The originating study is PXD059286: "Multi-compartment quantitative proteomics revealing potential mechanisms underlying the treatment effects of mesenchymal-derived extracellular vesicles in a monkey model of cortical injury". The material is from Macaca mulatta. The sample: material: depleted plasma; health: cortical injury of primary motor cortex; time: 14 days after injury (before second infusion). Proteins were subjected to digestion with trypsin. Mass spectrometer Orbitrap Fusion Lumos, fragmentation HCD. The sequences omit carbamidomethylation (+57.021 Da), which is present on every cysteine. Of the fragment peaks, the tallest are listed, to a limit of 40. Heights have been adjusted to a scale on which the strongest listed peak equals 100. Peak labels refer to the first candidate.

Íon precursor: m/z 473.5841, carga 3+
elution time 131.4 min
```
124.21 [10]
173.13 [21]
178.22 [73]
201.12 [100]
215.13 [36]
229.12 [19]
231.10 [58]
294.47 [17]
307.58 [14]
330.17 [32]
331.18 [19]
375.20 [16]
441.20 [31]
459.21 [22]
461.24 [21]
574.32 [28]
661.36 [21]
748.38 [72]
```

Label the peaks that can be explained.
a2 (201.12); b2 (229.12); internal-TE (231.10); b3 (330.17); y6 2+ (331.18); b4-H2O (441.20); b4 (459.21); y4 (461.24); y5 (574.32); y6 (661.36); y7 (748.38)

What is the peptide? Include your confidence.
DITEVISSLENAK
Match confidence: 0.99

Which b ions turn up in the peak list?
b2, b3 and b4.

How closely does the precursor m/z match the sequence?
The deviation from the calculated m/z of 473.5840 is +0.3 ppm.